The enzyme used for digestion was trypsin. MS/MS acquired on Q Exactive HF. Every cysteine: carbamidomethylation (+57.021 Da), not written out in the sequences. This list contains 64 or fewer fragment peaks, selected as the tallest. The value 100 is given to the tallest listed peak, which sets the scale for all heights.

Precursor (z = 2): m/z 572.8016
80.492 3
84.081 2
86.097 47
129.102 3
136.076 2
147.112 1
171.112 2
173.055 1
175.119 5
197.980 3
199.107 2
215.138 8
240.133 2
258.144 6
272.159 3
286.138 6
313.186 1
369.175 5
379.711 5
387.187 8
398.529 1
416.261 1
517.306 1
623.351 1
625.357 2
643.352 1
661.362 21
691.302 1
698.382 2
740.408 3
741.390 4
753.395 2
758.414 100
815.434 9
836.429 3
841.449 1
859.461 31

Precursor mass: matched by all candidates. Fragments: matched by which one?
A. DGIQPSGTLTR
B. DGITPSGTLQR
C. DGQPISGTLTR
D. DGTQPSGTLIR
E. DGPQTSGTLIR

Final answer: B, DGITPSGTLQR. Ion matches (b and y): 4 for A, 10 for B, 2 for C, 2 for D and 2 for E.

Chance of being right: 99%
Fragment matches:
immonium L/I	86.097
int GI	171.112
b2	173.055
y1	175.119
int TP	199.107
int IT	215.138
a3	258.144
int GIT	272.159
b3	286.138
b4-H2O	369.175
y7^2	379.711
b4	387.187
y3	416.261
y4	517.306
y6-H2O	643.352
y6	661.362
y7-H2O	740.408
y7-NH3	741.390
y7	758.414
y8-H2O	841.449
y8	859.461